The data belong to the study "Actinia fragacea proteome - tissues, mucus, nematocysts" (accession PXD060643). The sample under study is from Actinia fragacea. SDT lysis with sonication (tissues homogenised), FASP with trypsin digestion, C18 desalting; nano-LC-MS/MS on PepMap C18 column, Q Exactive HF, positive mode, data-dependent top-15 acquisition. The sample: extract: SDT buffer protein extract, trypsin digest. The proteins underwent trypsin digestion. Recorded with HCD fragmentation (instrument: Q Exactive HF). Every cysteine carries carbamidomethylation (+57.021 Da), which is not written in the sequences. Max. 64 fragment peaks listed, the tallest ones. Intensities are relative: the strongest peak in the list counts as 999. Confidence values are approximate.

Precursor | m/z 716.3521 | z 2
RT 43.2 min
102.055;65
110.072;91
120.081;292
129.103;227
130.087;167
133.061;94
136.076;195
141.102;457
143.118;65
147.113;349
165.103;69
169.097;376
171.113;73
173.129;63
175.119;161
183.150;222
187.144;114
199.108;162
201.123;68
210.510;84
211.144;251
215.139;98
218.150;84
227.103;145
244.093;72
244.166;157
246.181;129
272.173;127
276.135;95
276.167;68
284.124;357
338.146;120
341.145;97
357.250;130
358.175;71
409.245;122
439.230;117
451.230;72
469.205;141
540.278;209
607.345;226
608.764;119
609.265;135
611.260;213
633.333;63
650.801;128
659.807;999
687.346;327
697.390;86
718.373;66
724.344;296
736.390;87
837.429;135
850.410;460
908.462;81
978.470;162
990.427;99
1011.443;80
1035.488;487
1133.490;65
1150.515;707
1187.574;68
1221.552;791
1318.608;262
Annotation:
  175.119 y(1) +R
  276.167 y(2) +T
  439.230 y(3) +Y
  540.278 y(4) +T
  687.346 y(5) +F
  850.410 y(6) +Y
  978.470 y(7) +Q
  1035.488 y(8) +G
  1150.515 y(9) +D
  1221.552 y(10) +A
  1318.608 y(11) +P
  659.807 y(11) 2+
  211.144 b(2) +IP
  1133.490 y(9)-NH3
  650.801 y(11)-H2O 2+
  183.150 a(2)
  141.102 internal PA-CO
  169.097 internal PA
  244.093 internal ADG
  284.124 internal PAD
  341.145 internal PADG
  469.205 internal PADGQ
  120.081 Imm-F
  136.076 Imm-Y
Best hit: IPADGQYFTYTR
Posterior probability: 99%
Runners-up: none in contention
Formula: C66H94N16O20; Precursor error: +4.6 ppm; Intensity explained: 61%; Bonds covered: 11 of 11; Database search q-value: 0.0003; Source protein: Retinal dehydrogenase 1-like (LOC116289168, A0A6P8HH62); Measured neutral mass: 1430.690 Da; Residues whose order the peaks leave open: none